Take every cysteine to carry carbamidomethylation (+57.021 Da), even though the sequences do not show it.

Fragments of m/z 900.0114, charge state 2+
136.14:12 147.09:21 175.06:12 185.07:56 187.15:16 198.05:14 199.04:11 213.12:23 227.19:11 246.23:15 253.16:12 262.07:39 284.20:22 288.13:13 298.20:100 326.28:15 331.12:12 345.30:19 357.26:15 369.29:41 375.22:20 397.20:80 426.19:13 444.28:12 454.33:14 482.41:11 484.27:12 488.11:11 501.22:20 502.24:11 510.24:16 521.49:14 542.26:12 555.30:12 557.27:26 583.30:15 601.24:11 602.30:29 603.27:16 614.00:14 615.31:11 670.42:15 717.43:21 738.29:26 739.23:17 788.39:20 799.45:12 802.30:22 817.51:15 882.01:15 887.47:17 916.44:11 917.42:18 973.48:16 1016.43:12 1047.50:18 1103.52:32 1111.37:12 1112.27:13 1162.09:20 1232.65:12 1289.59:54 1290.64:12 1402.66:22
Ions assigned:
y1 +K 147.09
y2 +V 246.23
y3 +V 345.30
y4 +V 444.28
y6 +GT 602.30
y7 +D 717.43
y8 +A 788.39
y9 +V 887.47
y10 +E 1016.43
y11 +S 1103.52
y12 +E 1232.65
y13 +G 1289.59
y14 +L 1402.66
b2 +IA 185.07
b3 +L 298.20
b4 +V 397.20
b5 +L 510.24
y4-H2O 426.19
a4 369.29
a5 482.41
y13 iso1 1290.64
Top hit: IALVLGESEVADGTVVVK
Reliability: high, 99%
Next best: none
Calculated monoisotopic mass: 1798.0088 Da
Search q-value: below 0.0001
Precursor neutral mass: 1798.008 Da
Residues the ladder does not order: I1-A2, G13-T14

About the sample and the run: Recorded for this sample: organism: Salmonella enterica serovar Typhimurium; material: cells; medium: M9CA medium with glucose. The digestion used trypsin. Instrument: Orbitrap Fusion Lumos. The fragment scans are low resolution (about ±0.5 m/z).